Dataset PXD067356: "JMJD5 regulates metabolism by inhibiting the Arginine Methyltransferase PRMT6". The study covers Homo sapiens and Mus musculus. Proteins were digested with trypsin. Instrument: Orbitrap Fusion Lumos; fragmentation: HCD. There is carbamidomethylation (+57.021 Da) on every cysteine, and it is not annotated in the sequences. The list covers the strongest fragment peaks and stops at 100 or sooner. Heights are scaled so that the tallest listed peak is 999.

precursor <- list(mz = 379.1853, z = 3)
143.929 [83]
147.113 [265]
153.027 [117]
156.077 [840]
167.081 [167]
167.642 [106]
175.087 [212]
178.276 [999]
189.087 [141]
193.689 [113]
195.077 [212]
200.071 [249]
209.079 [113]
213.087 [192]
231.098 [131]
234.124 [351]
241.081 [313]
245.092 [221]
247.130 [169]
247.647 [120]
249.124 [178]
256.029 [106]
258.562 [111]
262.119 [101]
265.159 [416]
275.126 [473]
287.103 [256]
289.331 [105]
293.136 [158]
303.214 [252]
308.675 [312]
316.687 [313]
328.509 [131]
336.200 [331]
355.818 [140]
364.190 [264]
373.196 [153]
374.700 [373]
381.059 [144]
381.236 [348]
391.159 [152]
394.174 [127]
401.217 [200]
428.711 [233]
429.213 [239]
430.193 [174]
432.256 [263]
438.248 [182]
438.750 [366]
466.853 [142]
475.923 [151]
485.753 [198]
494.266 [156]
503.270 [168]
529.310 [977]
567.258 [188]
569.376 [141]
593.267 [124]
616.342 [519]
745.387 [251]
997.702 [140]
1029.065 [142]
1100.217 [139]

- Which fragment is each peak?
  y4 at 529.310 | y5 at 616.342 | y4 2+ at 265.159 | a2 at 234.124 | y5 2+ at 308.675 | y1 at 147.113 | y6-H2O 2+ at 364.190 | y3 at 432.256 | y2 at 303.214 | y6 at 745.387 | y7-H2O 2+ isotope at 429.213 | y7-H2O 2+ at 428.711 | b2-NH3 at 245.092 | y6 2+ at 373.196 | b3 at 391.159 | b2 at 262.119

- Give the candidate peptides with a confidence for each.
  {"NFEESPERK": "99%"}

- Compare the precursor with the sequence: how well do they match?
  Theoretical m/z = 379.1841, thus error = +3.1 ppm.

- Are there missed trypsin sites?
  1; cleavage was missed after R8.